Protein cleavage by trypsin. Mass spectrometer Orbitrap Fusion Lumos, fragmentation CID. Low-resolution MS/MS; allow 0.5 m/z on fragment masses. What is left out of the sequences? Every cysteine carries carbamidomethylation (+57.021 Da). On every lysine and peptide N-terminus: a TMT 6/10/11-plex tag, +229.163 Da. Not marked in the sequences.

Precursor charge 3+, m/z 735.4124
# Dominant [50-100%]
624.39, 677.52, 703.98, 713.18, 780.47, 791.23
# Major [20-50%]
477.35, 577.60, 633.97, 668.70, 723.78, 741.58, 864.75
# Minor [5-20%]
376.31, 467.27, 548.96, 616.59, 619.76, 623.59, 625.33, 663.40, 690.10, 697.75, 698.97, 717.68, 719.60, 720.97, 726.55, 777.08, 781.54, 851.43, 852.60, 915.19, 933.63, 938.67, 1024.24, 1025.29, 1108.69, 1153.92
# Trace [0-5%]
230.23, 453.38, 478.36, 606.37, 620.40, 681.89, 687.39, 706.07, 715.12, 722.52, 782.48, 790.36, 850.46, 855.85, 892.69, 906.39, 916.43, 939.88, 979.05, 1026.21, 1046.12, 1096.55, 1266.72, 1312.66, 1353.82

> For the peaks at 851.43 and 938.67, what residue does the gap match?
Delta = 87.24; match: serine (S) (residue mass 87.03).

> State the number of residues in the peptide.
It contains 16 residues.

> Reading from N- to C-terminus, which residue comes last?
Lysine (K).

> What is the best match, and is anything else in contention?
RANNTFYGLSAGVFTK (very high, 99%)

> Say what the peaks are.
791.23 b13 2+, 624.39 y3, 703.98 b11-H2O 2+, 677.52 b10 2+, 713.18 b11 2+, 780.47 y5, 633.97 b9 2+, 864.75 b14 2+, 741.58 b12 2+, 477.35 y2, 577.60 b8 2+, 668.70 b10-H2O 2+ or b10-NH3 2+, 938.67 y7, 625.33 y3 M+1, 915.19 b15 2+, 851.43 y6, 376.31 y1, 548.96 b7 2+, 781.54 y5 M+1, 467.27 b6 2+, 933.63 b6, 852.60 y6 M+1, 1108.69 y9, 1266.72 b9, 1096.55 b7, 606.37 y3-H2O, 478.36 y2 M+1, 1353.82 b10